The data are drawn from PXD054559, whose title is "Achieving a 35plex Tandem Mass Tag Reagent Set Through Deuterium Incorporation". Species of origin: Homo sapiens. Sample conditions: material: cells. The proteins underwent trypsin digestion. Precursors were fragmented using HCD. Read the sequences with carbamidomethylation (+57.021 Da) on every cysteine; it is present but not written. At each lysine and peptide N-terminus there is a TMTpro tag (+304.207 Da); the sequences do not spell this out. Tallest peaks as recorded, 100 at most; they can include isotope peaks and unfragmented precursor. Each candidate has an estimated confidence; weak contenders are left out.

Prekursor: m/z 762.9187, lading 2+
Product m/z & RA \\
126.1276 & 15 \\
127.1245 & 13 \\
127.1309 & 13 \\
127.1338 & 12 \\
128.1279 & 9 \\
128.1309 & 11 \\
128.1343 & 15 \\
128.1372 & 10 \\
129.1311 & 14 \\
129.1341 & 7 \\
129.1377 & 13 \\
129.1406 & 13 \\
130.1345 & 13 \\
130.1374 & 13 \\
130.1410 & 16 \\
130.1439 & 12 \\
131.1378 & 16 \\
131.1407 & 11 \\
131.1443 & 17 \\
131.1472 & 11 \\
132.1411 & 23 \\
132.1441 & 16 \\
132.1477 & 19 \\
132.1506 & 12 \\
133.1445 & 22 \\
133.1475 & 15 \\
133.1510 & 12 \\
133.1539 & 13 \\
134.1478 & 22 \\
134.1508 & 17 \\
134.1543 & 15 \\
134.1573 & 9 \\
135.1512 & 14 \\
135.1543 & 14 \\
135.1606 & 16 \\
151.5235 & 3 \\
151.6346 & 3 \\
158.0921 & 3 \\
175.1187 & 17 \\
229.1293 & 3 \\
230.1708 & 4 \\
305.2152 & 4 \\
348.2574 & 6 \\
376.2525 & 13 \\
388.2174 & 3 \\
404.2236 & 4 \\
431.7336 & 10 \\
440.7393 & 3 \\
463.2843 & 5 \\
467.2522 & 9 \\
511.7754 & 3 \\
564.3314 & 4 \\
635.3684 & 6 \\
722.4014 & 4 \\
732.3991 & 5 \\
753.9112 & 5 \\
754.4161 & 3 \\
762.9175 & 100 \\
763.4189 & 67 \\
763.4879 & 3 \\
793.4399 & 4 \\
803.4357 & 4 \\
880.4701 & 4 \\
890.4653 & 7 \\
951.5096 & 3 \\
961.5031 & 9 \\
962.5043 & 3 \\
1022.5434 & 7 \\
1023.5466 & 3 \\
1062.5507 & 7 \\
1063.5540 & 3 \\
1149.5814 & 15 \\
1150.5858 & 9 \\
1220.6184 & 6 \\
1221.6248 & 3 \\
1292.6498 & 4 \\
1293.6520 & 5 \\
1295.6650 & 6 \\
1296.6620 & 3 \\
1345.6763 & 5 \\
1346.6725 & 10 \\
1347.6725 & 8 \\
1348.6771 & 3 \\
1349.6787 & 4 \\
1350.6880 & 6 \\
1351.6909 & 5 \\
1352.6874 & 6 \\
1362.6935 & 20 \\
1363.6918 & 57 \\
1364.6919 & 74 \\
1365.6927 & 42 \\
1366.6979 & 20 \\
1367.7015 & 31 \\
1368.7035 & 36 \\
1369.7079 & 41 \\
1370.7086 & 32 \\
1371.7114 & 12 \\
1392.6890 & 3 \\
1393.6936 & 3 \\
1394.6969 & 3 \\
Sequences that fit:
  ASTASASAAVSAAR [confident, 99%]
Elemental formula: C56[13C]7H110N18[15N]2O23
Calculated mass: 1523.8228 Da
Error: +0.0 ppm
Bonds covered: 11 of 13
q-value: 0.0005
Organism: Homo sapiens
Precursor neutral mass: 1523.823 Da
Order taken from the database: S11-A13
What each peak is: 126.1276: tag reporter | 127.1245: tag reporter | 127.1309: tag reporter | 127.1338: tag reporter | 128.1279: tag reporter | 128.1309: tag reporter | 128.1343: tag reporter | 128.1372: tag reporter | 129.1311: tag reporter | 129.1341: tag reporter | 129.1377: tag reporter | 129.1406: tag reporter | 130.1345: tag reporter | 130.1374: tag reporter | 130.1410: tag reporter | 130.1439: tag reporter | 131.1378: tag reporter | 131.1407: tag reporter | 131.1443: tag reporter | 131.1472: tag reporter | 132.1411: tag reporter | 132.1441: tag reporter | 132.1477: tag reporter | 132.1506: tag reporter | 133.1445: tag reporter | 133.1475: tag reporter | 133.1510: tag reporter | 133.1539: tag reporter | 134.1478: tag reporter | 134.1508: tag reporter | 134.1543: tag reporter | 134.1573: tag reporter | 135.1512: tag reporter | 135.1543: tag reporter | 135.1606: tag reporter | 158.0921: y1-17 | 175.1187: y1 | 229.1293: y2-17 | 305.2152: whole tag | 348.2574: a1 | 376.2525: b1 | 404.2236: y4 | 463.2843: b2 | 564.3314: b3 | 635.3684: b4 | 722.4014: b5 | 732.3991: y8 | 753.9112: prec-18^2+ | 754.4161: prec-18^2+ iso1 | 762.9175: prec^2+ | 763.4189: prec^2+ iso1 | 793.4399: b6 | 803.4357: y9 | 880.4701: b7 | 890.4653: y10 | 951.5096: b8 | 961.5031: y11 | 962.5043: y11 iso1 | 1022.5434: b9 | 1023.5466: b9 iso1 | 1062.5507: y12 | 1063.5540: y12 iso1 | 1149.5814: y13 | 1150.5858: y13 iso1